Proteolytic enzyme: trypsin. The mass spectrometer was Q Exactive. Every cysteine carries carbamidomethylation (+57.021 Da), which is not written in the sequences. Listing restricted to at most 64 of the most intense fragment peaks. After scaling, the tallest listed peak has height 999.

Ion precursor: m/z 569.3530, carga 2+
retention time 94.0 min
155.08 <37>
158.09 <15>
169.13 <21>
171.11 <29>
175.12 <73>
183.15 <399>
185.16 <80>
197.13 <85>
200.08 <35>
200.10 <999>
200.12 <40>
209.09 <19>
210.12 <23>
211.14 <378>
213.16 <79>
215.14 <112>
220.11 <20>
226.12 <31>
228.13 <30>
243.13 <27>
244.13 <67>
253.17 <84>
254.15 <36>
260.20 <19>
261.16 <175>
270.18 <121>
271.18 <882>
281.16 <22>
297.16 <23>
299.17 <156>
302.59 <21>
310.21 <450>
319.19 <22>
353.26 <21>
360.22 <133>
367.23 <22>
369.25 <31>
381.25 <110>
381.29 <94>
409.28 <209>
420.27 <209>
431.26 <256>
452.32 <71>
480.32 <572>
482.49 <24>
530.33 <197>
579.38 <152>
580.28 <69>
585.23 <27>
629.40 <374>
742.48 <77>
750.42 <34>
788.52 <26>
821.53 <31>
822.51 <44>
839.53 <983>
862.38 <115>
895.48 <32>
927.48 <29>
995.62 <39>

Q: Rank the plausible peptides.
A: AAGVPIVVAVNK (99%)

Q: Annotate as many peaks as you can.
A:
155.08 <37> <?>
158.09 <15> <?>
169.13 <21> <internal VP-CO>
171.11 <29> <internal VA>
175.12 <73> <?>
183.15 <399> <internal PI-CO>
185.16 <80> <internal IV-CO>
197.13 <85> <internal VP>
200.08 <35> <?>
200.10 <999> <b(3)>
200.12 <40> <?>
209.09 <19> <?>
210.12 <23> <?>
211.14 <378> <internal PI>
213.16 <79> <internal IV>
215.14 <112> <?>
220.11 <20> <?>
226.12 <31> <?>
228.13 <30> <internal AGV>
243.13 <27> <?>
244.13 <67> <y(2)-NH3>
253.17 <84> <?>
254.15 <36> <internal GVP>
260.20 <19> <?>
261.16 <175> <y(2)>
270.18 <121> <internal VVA>
271.18 <882> <a(4)>
281.16 <22> <b(4)-H2O>
297.16 <23> <?>
299.17 <156> <b(4)>
302.59 <21> <?>
310.21 <450> <internal VPI>
319.19 <22> <?>
353.26 <21> <?>
360.22 <133> <y(3)>
367.23 <22> <internal GVPI>
369.25 <31> <internal VVAV>
381.25 <110> <?>
381.29 <94> <?>
409.28 <209> <internal VPIV>
420.27 <209> <y(8)++>
431.26 <256> <y(4)>
452.32 <71> <?>
480.32 <572> <internal PIVVA>
482.49 <24> <?>
530.33 <197> <y(5)>
579.38 <152> <internal PIVVAV>
580.28 <69> <?>
585.23 <27> <?>
629.40 <374> <y(6)>
742.48 <77> <y(7)>
750.42 <34> <?>
788.52 <26> <?>
821.53 <31> <?>
822.51 <44> <y(8)-NH3>
839.53 <983> <y(8)>
862.38 <115> <?>
895.48 <32> <?>
927.48 <29> <?>
995.62 <39> <y(10)>

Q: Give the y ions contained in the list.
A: y2, y3, y4, y5, y6, y7, y8 and y10.

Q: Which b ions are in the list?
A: b3 and b4.